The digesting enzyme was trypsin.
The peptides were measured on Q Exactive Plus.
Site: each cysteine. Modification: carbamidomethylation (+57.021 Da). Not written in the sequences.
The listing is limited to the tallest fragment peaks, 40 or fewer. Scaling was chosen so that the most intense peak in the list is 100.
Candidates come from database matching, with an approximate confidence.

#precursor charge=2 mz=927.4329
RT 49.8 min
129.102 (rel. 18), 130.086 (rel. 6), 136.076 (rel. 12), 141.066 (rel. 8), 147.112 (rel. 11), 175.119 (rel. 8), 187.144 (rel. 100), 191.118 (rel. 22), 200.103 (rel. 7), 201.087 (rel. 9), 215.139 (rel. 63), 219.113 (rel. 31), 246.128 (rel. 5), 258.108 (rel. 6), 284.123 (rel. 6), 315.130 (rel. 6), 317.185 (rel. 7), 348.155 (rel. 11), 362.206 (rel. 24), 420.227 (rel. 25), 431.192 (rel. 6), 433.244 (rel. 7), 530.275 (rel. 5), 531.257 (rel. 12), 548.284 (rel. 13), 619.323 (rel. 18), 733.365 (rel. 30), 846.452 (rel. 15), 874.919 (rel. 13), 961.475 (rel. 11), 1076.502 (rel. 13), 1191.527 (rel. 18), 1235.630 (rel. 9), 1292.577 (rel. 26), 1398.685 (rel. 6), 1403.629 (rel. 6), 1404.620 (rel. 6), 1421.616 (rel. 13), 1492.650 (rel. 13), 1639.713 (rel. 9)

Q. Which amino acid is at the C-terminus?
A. Lysine, written K.

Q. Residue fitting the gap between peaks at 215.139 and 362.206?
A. The observed gap, 147.067, agrees with the residue mass of phenylalanine (F), 147.068.

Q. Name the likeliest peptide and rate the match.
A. TIFAETDDDINAQCLK (0.99)

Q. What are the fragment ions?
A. 129.102 = y1-H2O | 130.086 = y1-NH3 | 147.112 = y1 | 187.144 = a2 | 191.118 = internal FA-CO | 200.103 = internal AQ | 201.087 = internal AE | 215.139 = b2 | 219.113 = internal FA | 348.155 = internal FAE | 362.206 = b3 | 420.227 = y3 | 433.244 = b4 | 530.275 = y4-H2O | 531.257 = y4-NH3 | 548.284 = y4 | 619.323 = y5 | 733.365 = y6 | 846.452 = y7 | 961.475 = y8 | 1076.502 = y9 | 1191.527 = y10 | 1292.577 = y11 | 1421.616 = y12 | 1492.650 = y13 | 1639.713 = y14

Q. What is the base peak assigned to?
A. Peak at m/z 187.144, assigned a2: the first 2 residues (TI), charge 1+, minus CO.

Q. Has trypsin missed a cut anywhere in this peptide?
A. No, none.

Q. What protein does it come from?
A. Triosephosphate isomerase (PHATRDRAFT_18228, B7FSQ0), residues 140 to 155.